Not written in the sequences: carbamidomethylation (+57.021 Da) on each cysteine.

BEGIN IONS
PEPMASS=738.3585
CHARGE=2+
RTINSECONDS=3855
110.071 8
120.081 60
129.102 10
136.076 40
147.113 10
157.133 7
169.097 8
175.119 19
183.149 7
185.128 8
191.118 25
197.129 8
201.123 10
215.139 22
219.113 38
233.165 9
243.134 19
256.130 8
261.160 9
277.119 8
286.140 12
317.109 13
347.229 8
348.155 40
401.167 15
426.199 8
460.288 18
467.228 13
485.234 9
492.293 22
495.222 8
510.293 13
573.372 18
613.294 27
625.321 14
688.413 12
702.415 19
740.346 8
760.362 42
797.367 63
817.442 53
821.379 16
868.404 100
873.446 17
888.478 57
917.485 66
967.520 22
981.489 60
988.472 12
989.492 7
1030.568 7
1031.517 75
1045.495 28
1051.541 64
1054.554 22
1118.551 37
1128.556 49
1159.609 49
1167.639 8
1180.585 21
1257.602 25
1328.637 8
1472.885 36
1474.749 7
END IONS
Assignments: y1 147.113, y3 347.229, y4 510.293, y5 625.321, y6 740.346, y7 797.367, y8 868.404, y9 981.489, y10 1128.556, y11 1257.602, y12 1328.637, b2 219.113, b3 348.155, b4 495.222, y1-H2O 129.102, a2 191.118, a4 467.228, F immonium 120.081, Y immonium 136.076
Best match: FAEFLAGDDYSLK
Certainty: 99%
Mods: none | Molecular formula: C69H98N14O22 | Monoisotopic mass: 1474.6980 Da | Intensity explained: 38% | Backbone bonds with an ion: 11 of 12 | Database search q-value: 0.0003 | Neutral mass: 1474.702 Da | Order not fixed by the main ion series: S11-L12
Likely co-fragmented peptide: IAHGLPVGGDLEYADEITIAR [z=3] - y1 175.119, b2 185.128, y4 460.288, b5 492.293, y5 573.372, b7 688.413, y6 702.415, y7 817.442, y8 888.478, b10 917.485, b11 1030.568, y9 1051.541, b12 1159.609, y10 1180.585

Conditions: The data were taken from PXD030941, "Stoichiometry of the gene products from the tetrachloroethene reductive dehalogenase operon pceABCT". Proteolytic enzyme: trypsin. The instrument was Orbitrap Exploris 480.